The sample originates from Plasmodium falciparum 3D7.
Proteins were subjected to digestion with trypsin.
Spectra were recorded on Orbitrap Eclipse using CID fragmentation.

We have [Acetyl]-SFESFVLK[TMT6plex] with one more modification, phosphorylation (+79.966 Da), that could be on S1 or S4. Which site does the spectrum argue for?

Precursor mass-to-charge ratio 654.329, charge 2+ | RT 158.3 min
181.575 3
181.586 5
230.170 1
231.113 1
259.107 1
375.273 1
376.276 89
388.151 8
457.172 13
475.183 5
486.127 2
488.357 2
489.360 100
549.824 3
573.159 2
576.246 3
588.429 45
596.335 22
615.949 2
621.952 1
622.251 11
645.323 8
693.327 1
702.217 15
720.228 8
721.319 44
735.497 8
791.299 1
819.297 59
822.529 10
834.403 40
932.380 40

Result: site S1, [Acetyl]-S[Phospho]FESFVLK[TMT6plex]. The ions b3 at 486.127, y7^2 at 549.824 and y5 at 822.529 fit S1 and not S4.

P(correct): 99%
Annotation: 489.36 is y2; 376.28 is y1; 819.30 is b6; 588.43 is y3; 721.32 is b6-98; 932.38 is b7; 834.40 is b7-98; 702.22 is b5-18; 622.25 is b5-98; 822.53 is y5; 645.32 is precursor-18^2; 735.50 is y4; 388.15 is b3-98; 720.23 is b5; 475.18 is b4-98; 549.82 is y7^2; 573.16 is b4; 486.13 is b3; 259.11 is b2-98; 230.17 is tag ion; 791.30 is a6